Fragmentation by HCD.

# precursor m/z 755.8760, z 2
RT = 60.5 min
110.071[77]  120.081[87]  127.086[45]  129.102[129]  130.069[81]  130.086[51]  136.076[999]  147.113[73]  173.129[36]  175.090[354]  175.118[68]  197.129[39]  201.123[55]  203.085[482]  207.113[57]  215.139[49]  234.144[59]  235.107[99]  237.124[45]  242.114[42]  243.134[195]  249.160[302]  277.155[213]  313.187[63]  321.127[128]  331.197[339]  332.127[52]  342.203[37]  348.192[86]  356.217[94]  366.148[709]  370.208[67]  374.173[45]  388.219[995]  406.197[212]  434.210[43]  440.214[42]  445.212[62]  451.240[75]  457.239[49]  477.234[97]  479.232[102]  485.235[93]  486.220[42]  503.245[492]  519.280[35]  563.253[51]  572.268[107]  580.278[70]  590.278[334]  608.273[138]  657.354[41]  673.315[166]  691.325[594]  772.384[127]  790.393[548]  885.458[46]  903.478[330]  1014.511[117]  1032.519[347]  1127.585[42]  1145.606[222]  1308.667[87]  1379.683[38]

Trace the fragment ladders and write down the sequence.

Precursor (2+) at m/z 755.8760: neutral mass 1509.737 Da.

Take water plus a proton (19.018) as the start and read the y series from the C-terminus:
y1 147.113: +128.095 = K
y2 234.144: +87.031 = S
y3 331.197: +97.053 = P
y4 388.219: +57.022 = G
y5 503.245: +115.026 = possibly D
y6 590.278: +87.033 = S
y7 691.325: +101.047 = T
y8 790.393: +99.068 = V
y9 903.478: +113.085 = L/I
y10 1032.519: +129.041 = E
y11 1145.606: +113.087 = L/I
y12 1308.667: +163.061 = Y
From the end of the y ladder to the whole peptide (MH+): 202.08 = maybe A + M, or D + S, or T + T; order not shown

Here is the b series, read from the N-terminus and starting from a proton (1.007):
b2 203.085: +202.078 = maybe A + M, or D + S, or T + T; order not shown
b3 366.148: +163.063 = Y
b4 479.232: +113.084 = L/I
b5 608.273: +129.041 = E

Sequence with mass gaps: [202.078]YLELVTS[115.026]GPSK. Read L as L or I.

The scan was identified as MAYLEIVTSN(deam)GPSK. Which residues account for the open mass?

Gap 202.078 -> MA (202.078)
Gap 115.026 -> N(deam) (115.027)
The peptide's calculated mass is 1509.738 Da.

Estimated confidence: 0.99
Annotation: 147.11 (y(1)), 234.14 (y(2)), 331.20 (y(3)), 388.22 (y(4)), 503.25 (y(5)), 590.28 (y(6)), 691.33 (y(7)), 790.39 (y(8)), 903.48 (y(9)), 1032.52 (y(10)), 1145.61 (y(11)), 1308.67 (y(12)), 203.09 (b(2)), 366.15 (b(3)), 479.23 (b(4)), 608.27 (b(5)), 129.10 (y(1)-18), 130.09 (y(1)-17), 313.19 (y(3)-18), 370.21 (y(4)-18), 485.24 (y(5)-18), 486.22 (y(5)-17), 572.27 (y(6)-18), 673.32 (y(7)-18), 772.38 (y(8)-18), 885.46 (y(9)-18), 1014.51 (y(10)-18), 1127.59 (y(11)-18), 175.09 (a(2)), 451.24 (a(4)), 580.28 (a(5)), 173.13 (internal-VT-28), 201.12 (internal-VT), 207.11 (internal-AY-28), 215.14 (internal-LE-28), 235.11 (internal-AY), 242.11 (internal-GPS), 243.13 (internal-LE), 249.16 (internal-YL-28), 277.16 (internal-YL), 342.20 (internal-EIV), 348.19 (internal-AYL), 356.22 (internal-LEI), 406.20 (internal-YLE), 477.23 (internal-AYLE), 519.28 (internal-YLEI), 136.08 (imm Y)